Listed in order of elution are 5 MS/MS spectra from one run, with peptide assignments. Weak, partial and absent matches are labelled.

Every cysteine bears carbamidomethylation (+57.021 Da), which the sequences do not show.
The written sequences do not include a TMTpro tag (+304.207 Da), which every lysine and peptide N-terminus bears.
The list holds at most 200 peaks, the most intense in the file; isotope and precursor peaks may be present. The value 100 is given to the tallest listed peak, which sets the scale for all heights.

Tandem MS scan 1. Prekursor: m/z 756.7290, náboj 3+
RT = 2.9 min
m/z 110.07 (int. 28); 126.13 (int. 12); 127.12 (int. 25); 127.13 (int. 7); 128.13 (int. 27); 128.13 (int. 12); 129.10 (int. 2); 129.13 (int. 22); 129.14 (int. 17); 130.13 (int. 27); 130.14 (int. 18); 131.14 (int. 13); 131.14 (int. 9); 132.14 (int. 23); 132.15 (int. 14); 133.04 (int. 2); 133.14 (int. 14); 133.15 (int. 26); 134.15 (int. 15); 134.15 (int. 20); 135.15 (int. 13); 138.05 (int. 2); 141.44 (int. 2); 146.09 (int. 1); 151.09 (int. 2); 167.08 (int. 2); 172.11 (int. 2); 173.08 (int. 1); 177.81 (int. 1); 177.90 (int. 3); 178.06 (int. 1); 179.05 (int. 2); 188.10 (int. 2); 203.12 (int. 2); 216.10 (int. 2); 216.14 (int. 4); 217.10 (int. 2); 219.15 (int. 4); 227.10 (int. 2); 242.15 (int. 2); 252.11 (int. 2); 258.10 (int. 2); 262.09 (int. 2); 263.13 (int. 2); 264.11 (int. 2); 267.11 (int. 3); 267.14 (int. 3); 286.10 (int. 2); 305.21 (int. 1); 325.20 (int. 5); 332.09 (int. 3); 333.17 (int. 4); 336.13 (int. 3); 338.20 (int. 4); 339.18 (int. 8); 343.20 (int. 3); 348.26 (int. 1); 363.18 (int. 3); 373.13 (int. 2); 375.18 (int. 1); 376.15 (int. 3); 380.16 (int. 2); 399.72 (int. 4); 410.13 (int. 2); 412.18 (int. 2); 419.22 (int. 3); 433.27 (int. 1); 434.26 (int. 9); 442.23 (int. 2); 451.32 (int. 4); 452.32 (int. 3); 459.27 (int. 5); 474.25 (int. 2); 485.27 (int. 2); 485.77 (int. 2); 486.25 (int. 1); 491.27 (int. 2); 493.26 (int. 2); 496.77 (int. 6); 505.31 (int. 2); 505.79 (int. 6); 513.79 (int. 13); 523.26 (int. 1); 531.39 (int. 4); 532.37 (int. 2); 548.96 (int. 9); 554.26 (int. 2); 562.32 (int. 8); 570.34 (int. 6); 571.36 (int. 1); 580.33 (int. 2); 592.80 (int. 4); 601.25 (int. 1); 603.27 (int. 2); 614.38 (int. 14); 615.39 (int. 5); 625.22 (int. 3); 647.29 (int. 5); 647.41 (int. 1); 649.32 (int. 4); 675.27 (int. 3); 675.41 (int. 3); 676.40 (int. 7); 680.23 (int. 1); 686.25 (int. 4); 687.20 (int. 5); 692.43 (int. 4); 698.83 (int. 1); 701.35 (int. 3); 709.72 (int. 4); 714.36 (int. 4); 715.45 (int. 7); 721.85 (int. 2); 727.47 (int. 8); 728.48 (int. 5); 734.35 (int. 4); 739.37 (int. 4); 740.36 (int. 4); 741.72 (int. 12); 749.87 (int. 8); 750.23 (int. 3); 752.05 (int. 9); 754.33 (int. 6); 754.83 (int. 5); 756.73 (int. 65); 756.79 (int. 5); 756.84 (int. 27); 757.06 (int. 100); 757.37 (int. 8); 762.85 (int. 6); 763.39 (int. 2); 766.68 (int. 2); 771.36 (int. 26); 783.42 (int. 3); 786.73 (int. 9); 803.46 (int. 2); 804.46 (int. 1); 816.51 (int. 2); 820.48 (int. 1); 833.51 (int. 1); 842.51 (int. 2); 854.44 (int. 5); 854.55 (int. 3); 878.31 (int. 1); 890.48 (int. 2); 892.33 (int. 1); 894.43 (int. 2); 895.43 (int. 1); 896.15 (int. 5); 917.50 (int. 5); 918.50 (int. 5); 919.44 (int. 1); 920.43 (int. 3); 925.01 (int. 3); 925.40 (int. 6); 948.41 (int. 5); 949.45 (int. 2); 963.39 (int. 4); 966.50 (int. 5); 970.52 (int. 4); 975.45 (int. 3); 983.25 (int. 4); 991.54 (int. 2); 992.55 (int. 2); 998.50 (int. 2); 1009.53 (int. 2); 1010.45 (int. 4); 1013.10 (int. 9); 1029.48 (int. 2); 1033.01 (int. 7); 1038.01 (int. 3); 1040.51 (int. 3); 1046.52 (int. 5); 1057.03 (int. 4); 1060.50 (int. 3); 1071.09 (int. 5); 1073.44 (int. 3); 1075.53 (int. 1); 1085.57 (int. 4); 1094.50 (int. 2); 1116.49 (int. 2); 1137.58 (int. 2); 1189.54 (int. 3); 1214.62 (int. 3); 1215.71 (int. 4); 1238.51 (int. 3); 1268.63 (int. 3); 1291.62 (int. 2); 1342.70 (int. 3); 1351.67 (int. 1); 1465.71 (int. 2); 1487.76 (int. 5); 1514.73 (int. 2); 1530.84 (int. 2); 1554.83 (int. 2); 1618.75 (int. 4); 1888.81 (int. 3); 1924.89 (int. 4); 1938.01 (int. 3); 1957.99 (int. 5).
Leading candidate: EQLQNHENEDIYK (prob. 99%)
Labelled peaks:
451.32,y1
614.38,y2
727.47,y3
1085.57,y6
1214.62,y7
1351.67,y8
1465.71,y9
434.26,b1
562.32,b2
803.46,b4
917.50,b5
649.32,b8^2+
771.36,b10^2+
762.85,b10-NH3^2+
647.41,a3
373.13,internal ENE
380.16,internal QNH
110.07,immonium H
305.21,tag ion
126.13,reporter ion
127.12,reporter ion
127.13,reporter ion
128.13,reporter ion
128.13,reporter ion
129.13,reporter ion
129.14,reporter ion
130.13,reporter ion
130.14,reporter ion
131.14,reporter ion
131.14,reporter ion
132.14,reporter ion
132.15,reporter ion
133.14,reporter ion
133.15,reporter ion
134.15,reporter ion
134.15,reporter ion
135.15,reporter ion
728.48,y3 13C
804.46,b4 13C
918.50,b5 13C

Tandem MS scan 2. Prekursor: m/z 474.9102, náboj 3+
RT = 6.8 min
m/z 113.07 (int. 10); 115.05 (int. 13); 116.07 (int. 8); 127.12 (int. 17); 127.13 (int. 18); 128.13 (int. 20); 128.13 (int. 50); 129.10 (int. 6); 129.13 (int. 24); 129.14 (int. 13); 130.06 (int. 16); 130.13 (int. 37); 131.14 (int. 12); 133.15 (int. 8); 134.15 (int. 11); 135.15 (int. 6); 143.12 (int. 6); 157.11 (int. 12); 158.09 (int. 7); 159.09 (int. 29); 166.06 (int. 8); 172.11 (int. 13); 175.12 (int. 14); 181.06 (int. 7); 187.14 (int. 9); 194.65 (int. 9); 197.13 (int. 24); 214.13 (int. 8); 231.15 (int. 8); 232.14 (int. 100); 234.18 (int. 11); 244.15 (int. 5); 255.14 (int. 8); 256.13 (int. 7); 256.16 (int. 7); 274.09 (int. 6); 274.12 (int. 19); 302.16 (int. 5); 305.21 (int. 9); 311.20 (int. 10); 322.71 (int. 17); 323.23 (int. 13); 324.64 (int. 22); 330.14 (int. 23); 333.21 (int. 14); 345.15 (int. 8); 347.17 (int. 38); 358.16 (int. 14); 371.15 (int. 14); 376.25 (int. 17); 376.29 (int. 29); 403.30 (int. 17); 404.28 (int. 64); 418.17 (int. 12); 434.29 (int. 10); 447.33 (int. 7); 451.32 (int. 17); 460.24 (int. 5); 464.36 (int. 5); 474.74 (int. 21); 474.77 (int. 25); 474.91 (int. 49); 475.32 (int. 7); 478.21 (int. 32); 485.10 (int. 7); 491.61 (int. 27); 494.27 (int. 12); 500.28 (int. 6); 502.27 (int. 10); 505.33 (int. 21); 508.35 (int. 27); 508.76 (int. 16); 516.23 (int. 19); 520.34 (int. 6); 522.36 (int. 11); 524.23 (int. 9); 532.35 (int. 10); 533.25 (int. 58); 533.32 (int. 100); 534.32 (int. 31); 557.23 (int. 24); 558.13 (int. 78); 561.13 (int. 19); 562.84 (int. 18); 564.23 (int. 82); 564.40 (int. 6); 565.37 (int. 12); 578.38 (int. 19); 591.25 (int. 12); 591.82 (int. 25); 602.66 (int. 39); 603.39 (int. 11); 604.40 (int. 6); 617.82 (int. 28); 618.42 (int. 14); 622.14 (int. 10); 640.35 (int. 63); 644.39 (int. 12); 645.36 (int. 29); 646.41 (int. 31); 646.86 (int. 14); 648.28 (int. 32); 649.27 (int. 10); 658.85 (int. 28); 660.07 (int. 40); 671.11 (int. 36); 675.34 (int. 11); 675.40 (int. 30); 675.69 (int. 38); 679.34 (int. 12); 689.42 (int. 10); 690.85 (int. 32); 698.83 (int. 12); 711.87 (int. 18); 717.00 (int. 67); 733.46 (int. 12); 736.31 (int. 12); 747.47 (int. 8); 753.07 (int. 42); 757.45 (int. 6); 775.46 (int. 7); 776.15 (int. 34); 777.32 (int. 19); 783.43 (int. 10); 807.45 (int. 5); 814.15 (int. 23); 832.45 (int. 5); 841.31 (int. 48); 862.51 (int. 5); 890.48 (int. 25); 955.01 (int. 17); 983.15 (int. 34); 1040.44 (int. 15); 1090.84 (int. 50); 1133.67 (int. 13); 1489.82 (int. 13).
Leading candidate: VELEDWN[+0.9840]GR (prob. 99%)
Labelled peaks:
175.12,y1
232.14,y2
347.17,y3
533.25,y4
648.28,y5
324.64,y5^2+
777.32,y6
404.28,b1
533.32,b2
646.41,b3
775.46,b4
890.48,b5
157.11,y1-H2O
158.09,y1-NH3
330.14,y3-NH3
516.23,y4-NH3
757.45,b4-H2O
376.29,a1
505.33,a2
618.42,a3
474.91,precursor^3+
358.16,internal LED
159.09,immonium W
305.21,tag ion
127.12,reporter ion
127.13,reporter ion
128.13,reporter ion
128.13,reporter ion
129.13,reporter ion
129.14,reporter ion
130.13,reporter ion
131.14,reporter ion
133.15,reporter ion
134.15,reporter ion
135.15,reporter ion
534.32,b2 13C

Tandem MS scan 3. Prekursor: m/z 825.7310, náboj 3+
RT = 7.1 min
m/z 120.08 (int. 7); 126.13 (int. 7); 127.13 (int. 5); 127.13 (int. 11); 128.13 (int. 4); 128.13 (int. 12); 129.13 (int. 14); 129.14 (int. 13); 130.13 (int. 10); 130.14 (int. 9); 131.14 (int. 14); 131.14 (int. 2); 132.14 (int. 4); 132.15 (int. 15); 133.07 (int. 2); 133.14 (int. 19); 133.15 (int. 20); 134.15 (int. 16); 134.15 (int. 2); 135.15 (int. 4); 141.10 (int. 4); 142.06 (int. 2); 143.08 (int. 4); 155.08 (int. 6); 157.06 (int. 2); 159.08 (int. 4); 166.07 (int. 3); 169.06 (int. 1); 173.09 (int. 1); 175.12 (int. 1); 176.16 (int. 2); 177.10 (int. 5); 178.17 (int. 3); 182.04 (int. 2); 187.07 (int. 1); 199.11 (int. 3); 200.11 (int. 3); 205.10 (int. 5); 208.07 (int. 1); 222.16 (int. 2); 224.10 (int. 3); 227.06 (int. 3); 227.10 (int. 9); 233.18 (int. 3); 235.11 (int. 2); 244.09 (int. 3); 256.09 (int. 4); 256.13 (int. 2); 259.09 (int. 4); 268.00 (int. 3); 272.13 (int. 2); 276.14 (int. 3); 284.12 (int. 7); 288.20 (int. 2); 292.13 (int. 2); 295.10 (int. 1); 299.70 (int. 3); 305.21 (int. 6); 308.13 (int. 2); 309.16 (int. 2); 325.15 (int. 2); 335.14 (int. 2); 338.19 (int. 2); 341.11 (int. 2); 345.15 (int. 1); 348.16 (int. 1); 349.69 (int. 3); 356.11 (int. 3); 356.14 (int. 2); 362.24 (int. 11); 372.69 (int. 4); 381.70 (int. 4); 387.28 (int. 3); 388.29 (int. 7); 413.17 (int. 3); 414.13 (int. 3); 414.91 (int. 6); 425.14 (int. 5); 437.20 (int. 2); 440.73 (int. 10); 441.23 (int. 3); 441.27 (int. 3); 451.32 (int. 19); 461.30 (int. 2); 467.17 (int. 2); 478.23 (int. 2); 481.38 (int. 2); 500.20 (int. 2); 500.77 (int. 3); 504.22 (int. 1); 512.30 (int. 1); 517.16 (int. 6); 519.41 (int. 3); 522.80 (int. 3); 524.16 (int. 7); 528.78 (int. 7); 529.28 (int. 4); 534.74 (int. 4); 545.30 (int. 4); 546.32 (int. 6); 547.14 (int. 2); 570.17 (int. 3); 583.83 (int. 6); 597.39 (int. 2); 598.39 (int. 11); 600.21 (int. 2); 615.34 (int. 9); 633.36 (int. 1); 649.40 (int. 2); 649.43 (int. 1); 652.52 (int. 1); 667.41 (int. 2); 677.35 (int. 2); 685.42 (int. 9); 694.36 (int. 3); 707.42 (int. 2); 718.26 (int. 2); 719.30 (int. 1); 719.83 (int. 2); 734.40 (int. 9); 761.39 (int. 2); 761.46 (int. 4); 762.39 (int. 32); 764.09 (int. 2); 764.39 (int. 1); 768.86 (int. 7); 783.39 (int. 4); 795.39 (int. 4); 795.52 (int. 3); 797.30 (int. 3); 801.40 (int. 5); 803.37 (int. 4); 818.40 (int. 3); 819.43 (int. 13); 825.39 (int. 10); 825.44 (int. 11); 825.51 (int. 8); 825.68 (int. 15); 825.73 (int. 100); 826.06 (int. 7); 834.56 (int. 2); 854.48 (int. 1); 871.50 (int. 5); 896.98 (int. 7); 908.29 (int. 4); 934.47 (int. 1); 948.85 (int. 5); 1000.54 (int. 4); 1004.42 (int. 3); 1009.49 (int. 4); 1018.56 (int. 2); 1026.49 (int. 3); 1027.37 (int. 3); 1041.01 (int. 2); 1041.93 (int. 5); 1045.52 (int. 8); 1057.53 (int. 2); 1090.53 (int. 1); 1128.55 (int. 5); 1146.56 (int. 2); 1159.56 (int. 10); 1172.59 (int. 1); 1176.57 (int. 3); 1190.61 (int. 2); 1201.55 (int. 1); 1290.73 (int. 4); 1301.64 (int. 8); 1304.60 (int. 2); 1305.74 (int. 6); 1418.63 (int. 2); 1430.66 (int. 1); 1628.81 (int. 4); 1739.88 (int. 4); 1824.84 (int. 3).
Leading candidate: unknown

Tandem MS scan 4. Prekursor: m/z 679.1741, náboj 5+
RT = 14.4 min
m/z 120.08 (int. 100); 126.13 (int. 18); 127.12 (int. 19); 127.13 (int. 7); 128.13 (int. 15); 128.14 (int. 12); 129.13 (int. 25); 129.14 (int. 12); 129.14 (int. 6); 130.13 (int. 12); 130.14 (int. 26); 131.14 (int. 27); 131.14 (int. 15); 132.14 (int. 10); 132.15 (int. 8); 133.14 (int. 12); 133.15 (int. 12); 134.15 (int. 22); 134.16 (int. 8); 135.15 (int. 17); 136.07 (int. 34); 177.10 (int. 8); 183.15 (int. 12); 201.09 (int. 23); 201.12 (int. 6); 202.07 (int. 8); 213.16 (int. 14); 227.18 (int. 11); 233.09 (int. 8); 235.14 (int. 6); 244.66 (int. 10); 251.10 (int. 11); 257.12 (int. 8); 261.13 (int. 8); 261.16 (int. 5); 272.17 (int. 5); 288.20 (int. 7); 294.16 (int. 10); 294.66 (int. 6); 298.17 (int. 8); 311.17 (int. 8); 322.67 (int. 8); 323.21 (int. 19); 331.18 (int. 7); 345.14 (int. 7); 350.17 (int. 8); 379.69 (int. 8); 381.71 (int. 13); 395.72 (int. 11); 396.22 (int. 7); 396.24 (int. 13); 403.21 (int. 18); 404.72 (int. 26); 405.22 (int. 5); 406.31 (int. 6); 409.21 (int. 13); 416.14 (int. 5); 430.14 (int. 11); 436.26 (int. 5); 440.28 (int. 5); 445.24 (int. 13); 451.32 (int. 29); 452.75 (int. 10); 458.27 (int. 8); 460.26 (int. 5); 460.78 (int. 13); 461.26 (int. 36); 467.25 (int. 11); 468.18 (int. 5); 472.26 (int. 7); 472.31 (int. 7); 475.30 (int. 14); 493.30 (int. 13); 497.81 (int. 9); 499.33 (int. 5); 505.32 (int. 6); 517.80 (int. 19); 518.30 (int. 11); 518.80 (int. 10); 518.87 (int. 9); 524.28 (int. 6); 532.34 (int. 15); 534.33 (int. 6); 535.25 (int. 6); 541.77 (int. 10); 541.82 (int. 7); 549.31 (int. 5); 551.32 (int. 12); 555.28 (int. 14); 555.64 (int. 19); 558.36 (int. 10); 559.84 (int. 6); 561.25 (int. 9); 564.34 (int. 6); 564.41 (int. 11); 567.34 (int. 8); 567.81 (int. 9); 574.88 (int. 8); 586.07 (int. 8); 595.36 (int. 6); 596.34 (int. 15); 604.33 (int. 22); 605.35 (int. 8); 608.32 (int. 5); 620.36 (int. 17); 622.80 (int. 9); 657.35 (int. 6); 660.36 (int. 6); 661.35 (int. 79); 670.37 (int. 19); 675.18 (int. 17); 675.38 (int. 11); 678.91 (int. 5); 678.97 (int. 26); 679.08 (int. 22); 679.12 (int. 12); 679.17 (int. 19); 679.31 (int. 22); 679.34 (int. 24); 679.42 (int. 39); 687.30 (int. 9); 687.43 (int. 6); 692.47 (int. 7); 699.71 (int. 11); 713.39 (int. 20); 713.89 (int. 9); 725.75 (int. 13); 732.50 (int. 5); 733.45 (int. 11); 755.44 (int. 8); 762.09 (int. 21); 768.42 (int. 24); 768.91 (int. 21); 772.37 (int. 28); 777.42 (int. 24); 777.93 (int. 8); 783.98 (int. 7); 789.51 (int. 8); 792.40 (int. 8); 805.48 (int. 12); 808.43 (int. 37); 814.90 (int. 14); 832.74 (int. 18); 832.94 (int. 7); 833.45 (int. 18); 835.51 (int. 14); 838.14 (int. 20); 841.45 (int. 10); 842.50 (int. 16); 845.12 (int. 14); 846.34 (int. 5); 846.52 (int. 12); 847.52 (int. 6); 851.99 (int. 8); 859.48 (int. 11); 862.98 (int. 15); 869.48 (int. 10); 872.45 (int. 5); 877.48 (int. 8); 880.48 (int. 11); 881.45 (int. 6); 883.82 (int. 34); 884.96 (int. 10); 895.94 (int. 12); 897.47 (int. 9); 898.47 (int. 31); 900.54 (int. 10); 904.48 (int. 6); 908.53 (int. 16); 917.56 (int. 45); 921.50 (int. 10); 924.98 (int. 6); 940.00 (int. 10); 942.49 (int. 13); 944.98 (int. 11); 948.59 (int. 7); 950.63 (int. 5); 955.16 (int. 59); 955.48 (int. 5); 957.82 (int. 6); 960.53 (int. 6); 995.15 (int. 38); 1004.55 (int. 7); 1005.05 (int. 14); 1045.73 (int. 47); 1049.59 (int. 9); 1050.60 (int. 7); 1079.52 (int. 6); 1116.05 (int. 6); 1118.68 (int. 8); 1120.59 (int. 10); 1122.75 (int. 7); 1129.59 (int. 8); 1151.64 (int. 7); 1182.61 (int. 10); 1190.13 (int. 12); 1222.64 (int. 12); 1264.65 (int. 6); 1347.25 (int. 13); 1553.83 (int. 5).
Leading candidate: NGQGFILVYSLVNQQSFQDIKPMR picked at isotope +1 (prob. 99%)
Labelled peaks:
403.21,y3
835.51,y4
948.59,y5
596.34,y7^2+
713.39,y9^2+
1553.83,y10
777.42,y10^2+
841.45,y11^2+
898.47,y12^2+
1004.55,y14^2+
1129.59,y16^2+
604.33,b3
661.35,b4
808.43,b5
921.50,b6
768.42,y10-H2O^2+
768.91,y10-NH3^2+
832.94,y11-NH3^2+
1120.59,y16-H2O^2+
458.27,b2-H2O
904.48,b6-NH3
675.38,precursor-H2O^5+
678.97,precursor^5+
120.08,immonium F
136.07,immonium Y
126.13,reporter ion
127.12,reporter ion
127.13,reporter ion
128.13,reporter ion
128.14,reporter ion
129.13,reporter ion
129.14,reporter ion
129.14,reporter ion
130.13,reporter ion
130.14,reporter ion
131.14,reporter ion
131.14,reporter ion
132.14,reporter ion
132.15,reporter ion
133.14,reporter ion
133.15,reporter ion
134.15,reporter ion
134.16,reporter ion
135.15,reporter ion
679.17,precursor^5+ 13C
713.89,y9^2+ 13C
833.45,y11-NH3^2+ 13C
1005.05,y14^2+ 13C

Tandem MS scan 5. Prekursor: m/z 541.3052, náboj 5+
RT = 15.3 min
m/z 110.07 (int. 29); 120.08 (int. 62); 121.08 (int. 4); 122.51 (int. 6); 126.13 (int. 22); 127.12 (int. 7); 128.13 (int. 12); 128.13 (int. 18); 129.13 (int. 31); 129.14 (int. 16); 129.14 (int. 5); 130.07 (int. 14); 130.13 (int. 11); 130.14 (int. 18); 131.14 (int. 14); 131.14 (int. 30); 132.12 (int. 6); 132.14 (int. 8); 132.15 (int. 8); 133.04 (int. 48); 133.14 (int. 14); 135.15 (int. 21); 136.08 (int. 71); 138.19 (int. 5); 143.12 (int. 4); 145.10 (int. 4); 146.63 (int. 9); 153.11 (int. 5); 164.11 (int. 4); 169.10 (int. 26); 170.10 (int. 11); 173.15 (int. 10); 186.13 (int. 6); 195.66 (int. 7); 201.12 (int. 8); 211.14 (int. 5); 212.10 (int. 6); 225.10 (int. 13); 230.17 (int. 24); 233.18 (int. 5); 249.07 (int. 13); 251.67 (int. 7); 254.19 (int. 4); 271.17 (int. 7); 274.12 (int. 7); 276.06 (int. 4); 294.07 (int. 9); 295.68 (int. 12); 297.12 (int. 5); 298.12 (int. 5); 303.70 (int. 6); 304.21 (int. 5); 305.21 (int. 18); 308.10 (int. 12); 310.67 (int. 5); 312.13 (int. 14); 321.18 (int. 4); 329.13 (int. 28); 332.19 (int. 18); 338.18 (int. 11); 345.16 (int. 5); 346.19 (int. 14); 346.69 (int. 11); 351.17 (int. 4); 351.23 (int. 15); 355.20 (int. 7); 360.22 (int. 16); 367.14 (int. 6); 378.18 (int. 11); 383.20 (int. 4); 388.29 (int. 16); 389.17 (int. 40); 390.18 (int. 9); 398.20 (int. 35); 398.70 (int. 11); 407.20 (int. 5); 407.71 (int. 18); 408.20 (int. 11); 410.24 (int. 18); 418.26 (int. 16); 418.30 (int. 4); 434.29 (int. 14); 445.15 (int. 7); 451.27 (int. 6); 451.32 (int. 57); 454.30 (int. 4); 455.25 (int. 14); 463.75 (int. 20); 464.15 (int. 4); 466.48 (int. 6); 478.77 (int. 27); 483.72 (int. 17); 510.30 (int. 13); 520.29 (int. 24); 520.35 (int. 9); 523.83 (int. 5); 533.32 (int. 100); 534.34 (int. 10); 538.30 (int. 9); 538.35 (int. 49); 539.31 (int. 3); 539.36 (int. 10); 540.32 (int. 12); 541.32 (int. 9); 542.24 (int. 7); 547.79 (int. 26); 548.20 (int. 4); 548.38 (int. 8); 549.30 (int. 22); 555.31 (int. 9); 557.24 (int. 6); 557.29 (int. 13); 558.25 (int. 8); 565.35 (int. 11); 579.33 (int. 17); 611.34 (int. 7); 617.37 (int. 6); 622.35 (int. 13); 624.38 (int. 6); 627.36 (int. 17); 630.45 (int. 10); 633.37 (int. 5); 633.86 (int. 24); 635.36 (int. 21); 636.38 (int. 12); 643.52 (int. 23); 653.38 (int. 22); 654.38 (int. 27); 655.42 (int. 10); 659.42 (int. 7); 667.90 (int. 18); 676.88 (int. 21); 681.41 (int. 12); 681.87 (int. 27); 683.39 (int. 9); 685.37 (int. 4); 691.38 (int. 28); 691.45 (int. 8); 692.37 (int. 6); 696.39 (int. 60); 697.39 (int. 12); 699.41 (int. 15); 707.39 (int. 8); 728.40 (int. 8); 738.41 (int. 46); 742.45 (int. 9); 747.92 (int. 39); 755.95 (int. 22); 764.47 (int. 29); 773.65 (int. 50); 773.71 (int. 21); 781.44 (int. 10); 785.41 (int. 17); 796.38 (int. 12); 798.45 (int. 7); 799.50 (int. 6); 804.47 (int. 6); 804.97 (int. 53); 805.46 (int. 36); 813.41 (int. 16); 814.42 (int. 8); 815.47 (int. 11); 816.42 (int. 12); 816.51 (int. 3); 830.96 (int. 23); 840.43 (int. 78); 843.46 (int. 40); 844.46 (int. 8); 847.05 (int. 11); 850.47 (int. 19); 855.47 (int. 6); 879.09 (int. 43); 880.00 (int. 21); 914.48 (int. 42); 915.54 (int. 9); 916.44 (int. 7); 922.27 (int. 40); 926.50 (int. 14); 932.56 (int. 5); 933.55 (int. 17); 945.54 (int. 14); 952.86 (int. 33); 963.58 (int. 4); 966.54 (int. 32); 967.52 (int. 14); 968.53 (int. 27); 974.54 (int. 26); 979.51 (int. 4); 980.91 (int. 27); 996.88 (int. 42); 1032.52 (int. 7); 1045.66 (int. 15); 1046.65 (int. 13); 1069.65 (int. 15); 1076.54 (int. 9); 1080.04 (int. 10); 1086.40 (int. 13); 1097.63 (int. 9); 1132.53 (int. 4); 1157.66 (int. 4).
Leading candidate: LDYFLLSHSLLPALCDSK picked at isotope +2 (prob. 99%)
Labelled peaks:
451.32,y1
538.35,y2
653.38,y3
813.41,y4
407.20,y4^2+
926.50,y5
463.75,y5^2+
547.79,y7^2+
418.30,b1
533.32,b2
696.39,b3
843.46,b4
434.29,y1-NH3
520.35,y2-H2O
635.36,y3-H2O
796.38,y4-NH3
398.20,y4-H2O^2+
979.51,y6-H2O
681.87,b9-H2O^2+
738.41,b10-H2O^2+
312.13,internal SHS
338.18,internal LSH
345.16,internal ALC
451.27,internal LLSH
557.24,internal PALCD
110.07,immonium H
120.08,immonium F
133.04,immonium C(cam)
136.08,immonium Y
305.21,tag ion
126.13,reporter ion
127.12,reporter ion
128.13,reporter ion
128.13,reporter ion
129.13,reporter ion
129.14,reporter ion
129.14,reporter ion
130.13,reporter ion
130.14,reporter ion
131.14,reporter ion
131.14,reporter ion
132.14,reporter ion
132.15,reporter ion
133.14,reporter ion
135.15,reporter ion
121.08,immonium F 13C
398.70,y4-H2O^2+ 13C
407.71,y4^2+ 13C
539.36,y2 13C
558.25,internal PALCD 13C
697.39,b3 13C
814.42,y4 13C
844.46,b4 13C

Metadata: Species: Homo sapiens. Sample conditions: run type: fraction series; material: spinal cord tissue; extract: high-pH reversed-phase peptide fraction; fraction: 43. The proteins underwent trypsin digestion. The instrument was Orbitrap Astral, and the fragmentation method was HCD.